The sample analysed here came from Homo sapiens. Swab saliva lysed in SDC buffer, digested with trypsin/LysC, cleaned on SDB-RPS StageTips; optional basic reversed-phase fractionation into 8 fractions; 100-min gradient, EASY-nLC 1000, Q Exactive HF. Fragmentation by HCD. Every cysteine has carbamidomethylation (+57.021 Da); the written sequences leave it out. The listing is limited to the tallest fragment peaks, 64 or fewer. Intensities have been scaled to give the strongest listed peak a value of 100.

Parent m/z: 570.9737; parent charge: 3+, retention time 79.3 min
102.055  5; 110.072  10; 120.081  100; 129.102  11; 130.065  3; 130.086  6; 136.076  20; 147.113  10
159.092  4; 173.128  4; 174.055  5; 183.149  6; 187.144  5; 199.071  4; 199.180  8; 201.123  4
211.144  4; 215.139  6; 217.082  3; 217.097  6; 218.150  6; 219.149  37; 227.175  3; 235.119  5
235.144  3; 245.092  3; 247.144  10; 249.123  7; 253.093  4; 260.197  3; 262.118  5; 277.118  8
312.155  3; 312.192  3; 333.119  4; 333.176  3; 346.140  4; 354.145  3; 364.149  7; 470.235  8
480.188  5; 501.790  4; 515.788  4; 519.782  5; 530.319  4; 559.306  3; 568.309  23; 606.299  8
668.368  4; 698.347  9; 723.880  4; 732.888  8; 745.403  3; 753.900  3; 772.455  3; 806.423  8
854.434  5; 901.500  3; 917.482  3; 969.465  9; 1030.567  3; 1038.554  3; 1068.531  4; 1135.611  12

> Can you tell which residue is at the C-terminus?
Serine, i.e. S.

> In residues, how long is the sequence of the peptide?
Number of residues: 15.

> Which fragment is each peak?
- 530.319: y(5)
- 772.455: y(7)
- 901.500: y(8)
- 1038.554: y(9)
- 519.782: y(9) 2+
- 1135.611: y(10)
- 568.309: y(10) 2+
- 668.368: y(12) 2+
- 732.888: y(13) 2+
- 806.423: y(14) 2+
- 247.144: b(2)
- 470.235: b(8) 2+
- 201.123: y(2)-H2O
- 559.306: y(10)-H2O 2+
- 723.880: y(13)-H2O 2+
- 219.149: a(2)
- 183.149: int LP-CO
- 187.144: int LT-CO
- 199.071: int Q(+0.98)S-H2O
- 211.144: int LP
- 215.139: int LT
- 217.082: int Q(+0.98)S
- 235.119: int PH
- 249.123: int FQ(+0.98)-CO
- 277.118: int FQ(+0.98)
- 312.192: int PLT
- 346.140: int FQ(+0.98)S-H2O
- 364.149: int FQ(+0.98)S
- 606.299: int PHENK
- 102.055: E immonium
- 110.072: H immonium
- 120.081: F immonium

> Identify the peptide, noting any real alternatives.
VFQ(+0.98)SLPHENKPLTLS
Conf.: 99%

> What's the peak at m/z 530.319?
Assignment for m/z 530.319: y(5), i.e. the last 5 residues (PLTLS), charge 1+.

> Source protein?
Cystatin-B (CSTB, P04080), residues 69 to 83.